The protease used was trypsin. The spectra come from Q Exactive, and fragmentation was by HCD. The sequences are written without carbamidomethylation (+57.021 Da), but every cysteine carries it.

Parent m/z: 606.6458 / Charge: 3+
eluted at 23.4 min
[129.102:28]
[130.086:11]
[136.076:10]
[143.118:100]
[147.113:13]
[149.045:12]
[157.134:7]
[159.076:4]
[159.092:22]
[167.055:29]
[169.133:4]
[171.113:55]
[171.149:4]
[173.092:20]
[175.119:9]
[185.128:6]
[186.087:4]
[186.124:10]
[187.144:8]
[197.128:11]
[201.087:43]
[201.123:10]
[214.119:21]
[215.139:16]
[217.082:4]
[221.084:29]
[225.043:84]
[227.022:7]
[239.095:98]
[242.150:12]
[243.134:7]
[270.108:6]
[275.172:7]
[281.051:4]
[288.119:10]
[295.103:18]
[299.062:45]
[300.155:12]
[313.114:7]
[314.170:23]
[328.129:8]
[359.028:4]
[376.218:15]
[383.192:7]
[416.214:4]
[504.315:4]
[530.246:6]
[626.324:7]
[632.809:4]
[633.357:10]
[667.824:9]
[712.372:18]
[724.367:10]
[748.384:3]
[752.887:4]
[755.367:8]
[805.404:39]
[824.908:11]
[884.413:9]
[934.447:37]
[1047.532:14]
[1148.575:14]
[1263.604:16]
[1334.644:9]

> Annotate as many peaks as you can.
* 129.10 = y1-H2O
* 130.09 = y1-NH3
* 143.12 = a2
* 147.11 = y1
* 171.11 = b2
* 201.12 = y2-NH3
* 242.15 = b3
* 270.11 = internal-ADT-H2O
* 275.17 = y3
* 288.12 = internal-ADT
* 300.16 = internal-VAE
* 314.17 = internal-AEL
* 376.22 = y4
* 416.21 = internal-EKTG
* 504.32 = y5
* 633.36 = y6
* 667.82 = y13++
* 724.37 = y14++
* 748.38 = y7
* 805.40 = y8
* 934.45 = y9
* 1047.53 = y10
* 1148.58 = y11
* 1263.60 = y12
* 1334.64 = y13

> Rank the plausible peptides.
AVAELADTLEGDEKTGAK
Probability correct: 99%
Runners-up: none found

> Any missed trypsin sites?
1 skipped, after K14.

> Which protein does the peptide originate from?
Chaperonin GroEL (groL, A0AAQ2Z755), residues 423 to 440 (other genes whose proteins hold it: 1).

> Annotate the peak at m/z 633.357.
The ion y6 accounts for m/z 633.357: the last 6 residues (EKTGAK), charge 1+.

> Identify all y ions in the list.
y1, y3, y4, y5, y6, y7, y8, y9, y10, y11, y12, y13 and y14.